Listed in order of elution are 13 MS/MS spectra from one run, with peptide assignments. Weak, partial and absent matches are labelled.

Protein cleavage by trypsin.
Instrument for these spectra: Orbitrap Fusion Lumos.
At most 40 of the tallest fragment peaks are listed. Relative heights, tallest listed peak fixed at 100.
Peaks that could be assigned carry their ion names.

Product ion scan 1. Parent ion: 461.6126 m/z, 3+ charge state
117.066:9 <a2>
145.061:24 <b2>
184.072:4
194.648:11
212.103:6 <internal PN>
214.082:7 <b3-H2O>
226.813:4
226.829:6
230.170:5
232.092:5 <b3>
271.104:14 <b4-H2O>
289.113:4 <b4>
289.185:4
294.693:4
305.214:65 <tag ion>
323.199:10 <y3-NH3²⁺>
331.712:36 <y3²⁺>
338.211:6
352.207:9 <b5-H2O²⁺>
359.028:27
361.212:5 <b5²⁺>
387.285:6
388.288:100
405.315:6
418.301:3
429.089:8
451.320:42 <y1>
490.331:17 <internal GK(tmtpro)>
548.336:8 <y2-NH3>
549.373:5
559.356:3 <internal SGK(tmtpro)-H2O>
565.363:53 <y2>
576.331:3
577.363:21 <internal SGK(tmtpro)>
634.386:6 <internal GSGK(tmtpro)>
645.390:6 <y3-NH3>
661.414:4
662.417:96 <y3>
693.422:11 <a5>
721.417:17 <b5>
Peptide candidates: {"SGSGK(tmtpro)PNK(tmtpro)": "high"}

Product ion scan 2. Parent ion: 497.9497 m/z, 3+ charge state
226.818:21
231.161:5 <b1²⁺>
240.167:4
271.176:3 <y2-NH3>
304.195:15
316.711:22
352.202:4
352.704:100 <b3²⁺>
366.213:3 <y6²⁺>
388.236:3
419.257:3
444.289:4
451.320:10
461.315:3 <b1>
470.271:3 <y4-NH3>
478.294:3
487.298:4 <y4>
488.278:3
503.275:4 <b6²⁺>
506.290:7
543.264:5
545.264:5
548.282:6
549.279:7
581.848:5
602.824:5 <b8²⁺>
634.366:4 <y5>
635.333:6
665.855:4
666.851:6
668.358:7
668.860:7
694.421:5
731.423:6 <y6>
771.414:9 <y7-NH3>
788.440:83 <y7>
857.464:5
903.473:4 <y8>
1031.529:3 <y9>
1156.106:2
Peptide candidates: {"(tmtpro)-RQN(deam)GPFAQIR": "high"}

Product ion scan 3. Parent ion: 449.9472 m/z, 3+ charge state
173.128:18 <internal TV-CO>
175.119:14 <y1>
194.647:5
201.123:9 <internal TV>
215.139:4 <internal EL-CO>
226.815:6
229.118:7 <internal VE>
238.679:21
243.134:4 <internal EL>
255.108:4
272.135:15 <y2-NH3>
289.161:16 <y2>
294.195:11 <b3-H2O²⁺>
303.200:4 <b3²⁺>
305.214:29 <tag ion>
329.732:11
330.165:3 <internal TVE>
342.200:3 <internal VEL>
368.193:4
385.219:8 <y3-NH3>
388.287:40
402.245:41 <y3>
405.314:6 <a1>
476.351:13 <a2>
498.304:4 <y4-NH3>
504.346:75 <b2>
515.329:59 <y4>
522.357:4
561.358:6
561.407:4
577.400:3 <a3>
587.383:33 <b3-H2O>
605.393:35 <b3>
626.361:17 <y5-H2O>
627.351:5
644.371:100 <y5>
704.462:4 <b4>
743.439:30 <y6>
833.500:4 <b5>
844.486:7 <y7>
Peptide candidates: {"K(tmtpro)ATVELLNR": "high"}

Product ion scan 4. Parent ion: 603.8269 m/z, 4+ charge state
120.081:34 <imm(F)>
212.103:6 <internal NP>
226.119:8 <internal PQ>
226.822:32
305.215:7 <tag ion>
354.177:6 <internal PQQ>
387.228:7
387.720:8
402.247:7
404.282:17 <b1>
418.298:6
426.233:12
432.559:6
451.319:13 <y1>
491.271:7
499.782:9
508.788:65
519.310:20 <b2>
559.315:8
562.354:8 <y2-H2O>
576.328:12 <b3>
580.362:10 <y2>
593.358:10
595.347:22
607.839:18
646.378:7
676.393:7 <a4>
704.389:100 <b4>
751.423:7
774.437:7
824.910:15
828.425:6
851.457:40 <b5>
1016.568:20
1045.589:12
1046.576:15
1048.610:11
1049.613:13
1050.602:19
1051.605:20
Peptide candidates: {"(tmtpro)-VDGQFIANPTPQQMEK(tmtpro) via the M+1 peak": "fairly high"}

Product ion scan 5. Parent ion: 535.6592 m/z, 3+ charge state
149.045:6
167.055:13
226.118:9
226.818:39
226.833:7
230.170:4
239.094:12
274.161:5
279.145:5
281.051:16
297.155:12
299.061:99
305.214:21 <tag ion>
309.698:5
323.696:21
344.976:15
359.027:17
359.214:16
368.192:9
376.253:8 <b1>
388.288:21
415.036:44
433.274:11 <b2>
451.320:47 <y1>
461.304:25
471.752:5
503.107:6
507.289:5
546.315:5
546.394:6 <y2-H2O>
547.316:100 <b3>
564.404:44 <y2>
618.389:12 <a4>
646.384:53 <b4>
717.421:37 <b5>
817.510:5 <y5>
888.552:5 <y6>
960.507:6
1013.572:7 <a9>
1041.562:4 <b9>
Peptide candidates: {"(tmtpro)-AGNVAAD(-h2o)GVIK(tmtpro)": "fairly high"}

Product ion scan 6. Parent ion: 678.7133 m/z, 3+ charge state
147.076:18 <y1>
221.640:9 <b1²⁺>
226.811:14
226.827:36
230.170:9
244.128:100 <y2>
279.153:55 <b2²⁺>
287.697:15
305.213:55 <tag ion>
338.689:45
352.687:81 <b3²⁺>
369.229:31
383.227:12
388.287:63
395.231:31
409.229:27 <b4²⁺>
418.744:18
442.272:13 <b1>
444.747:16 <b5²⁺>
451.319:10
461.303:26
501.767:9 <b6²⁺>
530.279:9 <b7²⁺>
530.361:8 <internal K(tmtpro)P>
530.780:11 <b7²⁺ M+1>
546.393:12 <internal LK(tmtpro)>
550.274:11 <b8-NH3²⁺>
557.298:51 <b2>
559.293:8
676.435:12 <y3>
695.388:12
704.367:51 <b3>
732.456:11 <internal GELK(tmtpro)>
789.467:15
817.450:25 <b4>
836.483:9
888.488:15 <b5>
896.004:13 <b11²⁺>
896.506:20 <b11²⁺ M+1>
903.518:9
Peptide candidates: {"(tmtpro)-HDFIANGGELK(tmtpro)PQ": "high"}

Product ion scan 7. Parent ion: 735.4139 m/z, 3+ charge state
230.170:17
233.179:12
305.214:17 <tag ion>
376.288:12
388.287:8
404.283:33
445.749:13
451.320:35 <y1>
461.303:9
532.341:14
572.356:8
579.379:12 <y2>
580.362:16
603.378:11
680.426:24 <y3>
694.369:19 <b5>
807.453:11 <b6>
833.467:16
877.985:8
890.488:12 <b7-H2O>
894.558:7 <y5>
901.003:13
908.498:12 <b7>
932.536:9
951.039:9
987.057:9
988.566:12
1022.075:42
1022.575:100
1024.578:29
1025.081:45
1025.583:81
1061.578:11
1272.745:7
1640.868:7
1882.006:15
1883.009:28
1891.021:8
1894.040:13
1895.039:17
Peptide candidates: {"(tmtpro)-SGSGTLTVSN(deam)TTLTQK(tmtpro)": "fairly high"}

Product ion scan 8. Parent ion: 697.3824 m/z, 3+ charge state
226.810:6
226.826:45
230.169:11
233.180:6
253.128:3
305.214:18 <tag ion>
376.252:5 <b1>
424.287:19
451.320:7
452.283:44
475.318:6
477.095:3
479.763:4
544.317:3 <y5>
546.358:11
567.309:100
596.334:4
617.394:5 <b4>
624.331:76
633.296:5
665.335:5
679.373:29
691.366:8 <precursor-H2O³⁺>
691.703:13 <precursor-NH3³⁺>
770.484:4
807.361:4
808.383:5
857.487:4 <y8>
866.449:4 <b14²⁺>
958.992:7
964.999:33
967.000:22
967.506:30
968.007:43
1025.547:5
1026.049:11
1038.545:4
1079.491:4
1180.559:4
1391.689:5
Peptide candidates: {"(tmtpro)-AAGLHLQESIAEQGALR and a sodium ion in place of a proton (+21.982 Da), position not fixed by the fragments": "low"}

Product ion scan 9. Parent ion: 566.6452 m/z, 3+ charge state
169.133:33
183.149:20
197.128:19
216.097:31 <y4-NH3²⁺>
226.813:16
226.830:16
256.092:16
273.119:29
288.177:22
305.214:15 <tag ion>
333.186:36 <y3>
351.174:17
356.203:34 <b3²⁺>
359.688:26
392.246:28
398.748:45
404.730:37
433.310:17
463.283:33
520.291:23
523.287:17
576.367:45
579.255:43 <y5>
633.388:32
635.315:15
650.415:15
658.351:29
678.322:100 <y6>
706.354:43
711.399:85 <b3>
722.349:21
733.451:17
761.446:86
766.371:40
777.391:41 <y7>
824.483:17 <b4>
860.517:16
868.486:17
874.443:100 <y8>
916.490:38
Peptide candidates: {"K(tmtpro)YDIPVVMDSAR": "low", "(tmtpro)-KYDIPVVMDSAR": "low"}

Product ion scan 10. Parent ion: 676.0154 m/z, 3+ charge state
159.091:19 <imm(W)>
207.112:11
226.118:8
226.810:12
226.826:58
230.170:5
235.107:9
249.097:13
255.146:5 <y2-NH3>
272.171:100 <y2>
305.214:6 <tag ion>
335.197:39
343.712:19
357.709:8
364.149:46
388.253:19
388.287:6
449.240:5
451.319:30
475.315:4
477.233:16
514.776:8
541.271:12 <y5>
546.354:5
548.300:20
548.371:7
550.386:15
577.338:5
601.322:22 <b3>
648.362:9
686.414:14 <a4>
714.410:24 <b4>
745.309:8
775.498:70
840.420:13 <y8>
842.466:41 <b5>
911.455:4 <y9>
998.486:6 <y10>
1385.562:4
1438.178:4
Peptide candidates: {"(tmtpro)-AD(-h2o)QIQWSAGIEPGDPR": "fairly high"}

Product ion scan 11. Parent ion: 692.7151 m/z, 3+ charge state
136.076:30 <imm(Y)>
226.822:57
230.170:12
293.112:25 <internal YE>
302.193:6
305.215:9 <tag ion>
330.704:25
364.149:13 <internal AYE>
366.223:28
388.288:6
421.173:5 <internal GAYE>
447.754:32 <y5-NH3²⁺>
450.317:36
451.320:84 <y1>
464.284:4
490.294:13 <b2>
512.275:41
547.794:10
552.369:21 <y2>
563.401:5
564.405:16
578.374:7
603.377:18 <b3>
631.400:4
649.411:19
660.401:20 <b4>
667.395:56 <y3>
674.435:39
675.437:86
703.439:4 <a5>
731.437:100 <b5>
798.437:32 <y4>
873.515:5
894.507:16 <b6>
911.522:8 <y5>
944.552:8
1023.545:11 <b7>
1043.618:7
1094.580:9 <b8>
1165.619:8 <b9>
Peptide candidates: {"(tmtpro)-GQIGAYEAALMN(deam)TK(tmtpro)": "high"}

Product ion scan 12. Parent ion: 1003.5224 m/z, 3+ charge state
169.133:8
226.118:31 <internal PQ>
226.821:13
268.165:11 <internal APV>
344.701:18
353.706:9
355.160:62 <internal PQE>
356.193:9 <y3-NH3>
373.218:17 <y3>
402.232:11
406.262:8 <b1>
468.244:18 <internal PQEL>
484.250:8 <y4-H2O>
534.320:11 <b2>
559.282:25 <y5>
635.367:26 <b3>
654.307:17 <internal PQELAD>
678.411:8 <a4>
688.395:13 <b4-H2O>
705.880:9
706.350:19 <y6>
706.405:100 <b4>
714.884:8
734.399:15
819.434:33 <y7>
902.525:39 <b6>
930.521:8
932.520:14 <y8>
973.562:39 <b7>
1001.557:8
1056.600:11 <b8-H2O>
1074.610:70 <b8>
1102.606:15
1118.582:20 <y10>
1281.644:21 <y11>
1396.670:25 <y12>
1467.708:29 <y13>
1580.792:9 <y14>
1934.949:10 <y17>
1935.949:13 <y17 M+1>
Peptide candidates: {"(tmtpro)-TQTAPVATPQELADYDAIIFGT(fo)PTR": "fairly high"}

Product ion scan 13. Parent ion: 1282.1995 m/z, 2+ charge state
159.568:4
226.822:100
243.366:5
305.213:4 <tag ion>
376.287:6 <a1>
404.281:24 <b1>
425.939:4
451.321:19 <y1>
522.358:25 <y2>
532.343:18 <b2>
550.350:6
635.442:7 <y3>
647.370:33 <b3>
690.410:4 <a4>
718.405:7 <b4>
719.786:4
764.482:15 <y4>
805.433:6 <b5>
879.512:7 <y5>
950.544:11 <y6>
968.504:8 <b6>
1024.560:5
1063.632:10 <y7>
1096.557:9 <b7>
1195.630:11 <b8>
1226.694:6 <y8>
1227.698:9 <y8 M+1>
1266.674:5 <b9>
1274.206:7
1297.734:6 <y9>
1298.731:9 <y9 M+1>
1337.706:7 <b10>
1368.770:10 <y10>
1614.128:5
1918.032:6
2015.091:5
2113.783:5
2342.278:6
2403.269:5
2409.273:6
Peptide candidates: {"(tmtpro)-VQN(deam)ASYQVAAYLADEIAK(tmtpro)": "high"}